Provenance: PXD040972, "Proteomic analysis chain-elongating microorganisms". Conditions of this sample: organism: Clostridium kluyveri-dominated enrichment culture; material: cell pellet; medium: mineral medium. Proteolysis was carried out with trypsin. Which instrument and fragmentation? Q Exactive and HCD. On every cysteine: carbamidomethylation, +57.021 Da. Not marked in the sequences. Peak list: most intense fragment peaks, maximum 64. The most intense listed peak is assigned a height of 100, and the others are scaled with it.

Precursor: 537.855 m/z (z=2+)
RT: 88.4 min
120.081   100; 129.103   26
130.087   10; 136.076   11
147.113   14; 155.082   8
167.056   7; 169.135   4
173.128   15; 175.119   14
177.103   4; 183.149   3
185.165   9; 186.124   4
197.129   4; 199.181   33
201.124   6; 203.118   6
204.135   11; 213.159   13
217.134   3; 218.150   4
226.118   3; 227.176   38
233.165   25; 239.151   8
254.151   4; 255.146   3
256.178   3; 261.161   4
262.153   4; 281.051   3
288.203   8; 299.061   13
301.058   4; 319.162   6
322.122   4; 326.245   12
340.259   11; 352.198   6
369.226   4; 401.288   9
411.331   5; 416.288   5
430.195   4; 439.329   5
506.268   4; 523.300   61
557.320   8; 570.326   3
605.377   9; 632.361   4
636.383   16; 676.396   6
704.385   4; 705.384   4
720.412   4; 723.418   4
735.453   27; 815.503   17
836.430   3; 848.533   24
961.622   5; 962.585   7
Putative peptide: ILIVLPGPPR - 99%
Mods: none
Calculated monoisotopic mass: 1073.6961 Da
Bond coverage: 7 of 9
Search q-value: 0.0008
Ion assignments:
mz,ion
523.300,y5+
227.176,b2+
199.181,a2+
735.453,y7+
848.533,y8+
636.383,y6+
175.119,y1+
326.245,LIV internal
340.259,b3+
352.198,y3-NH3+
439.329,b4+
411.331,a4+
961.622,y9+
506.268,y5-NH3+
369.226,y3+
262.153,y5++
255.146,y2-NH3+